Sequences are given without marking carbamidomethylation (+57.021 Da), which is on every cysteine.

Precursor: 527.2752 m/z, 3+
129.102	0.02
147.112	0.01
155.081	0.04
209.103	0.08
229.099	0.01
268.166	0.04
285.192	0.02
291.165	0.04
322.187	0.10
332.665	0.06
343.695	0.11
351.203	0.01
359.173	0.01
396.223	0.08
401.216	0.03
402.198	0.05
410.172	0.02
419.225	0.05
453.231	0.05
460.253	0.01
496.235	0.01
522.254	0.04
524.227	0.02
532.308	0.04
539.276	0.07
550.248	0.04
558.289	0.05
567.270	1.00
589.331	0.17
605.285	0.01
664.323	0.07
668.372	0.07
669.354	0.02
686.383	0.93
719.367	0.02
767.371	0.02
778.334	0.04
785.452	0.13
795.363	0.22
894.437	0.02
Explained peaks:
147.112 y1 +K
291.165 y3 +GS
419.225 y4 +Q
532.308 y5 +L
589.331 y6 +G
686.383 y7 +P
343.695 y7++
785.452 y8 +V
209.103 b2 +AH
322.187 b3 +I
453.231 b4 +M
567.270 b5 +N
664.323 b6 +P
332.665 b6++
795.363 b7 +M
894.437 b8 +V
129.102 y1-H2O
401.216 y4-H2O
402.198 y4-NH3
668.372 y7-H2O
669.354 y7-NH3
550.248 b5-NH3
778.334 b7-NH3
539.276 a5
767.371 a7
155.081 int(PG)
229.099 int(PM)
268.166 int(PGL)
359.173 int(IMN)
396.223 int(PGLQ)
496.235 int(HIMN)
Match: AHIMNPMVPGLQGSK, high, 99%
Modifications: none; Chemical formula: C68H114N20O19S2; Theoretical neutral mass: 1578.8011 Da; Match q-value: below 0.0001; Species: Sordaria macrospora; Observed mass: 1578.804 Da

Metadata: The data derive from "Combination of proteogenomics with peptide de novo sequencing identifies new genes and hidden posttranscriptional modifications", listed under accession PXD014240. The sample originates from Sordaria macrospora. The sample: strain: R19027 (wild type); genotype: wild type; genome: PRJNA391581; material: mycelium; time: 7 days; medium: BMM liquid medium; method: trypsin digestion, pH 8. Protease used: trypsin.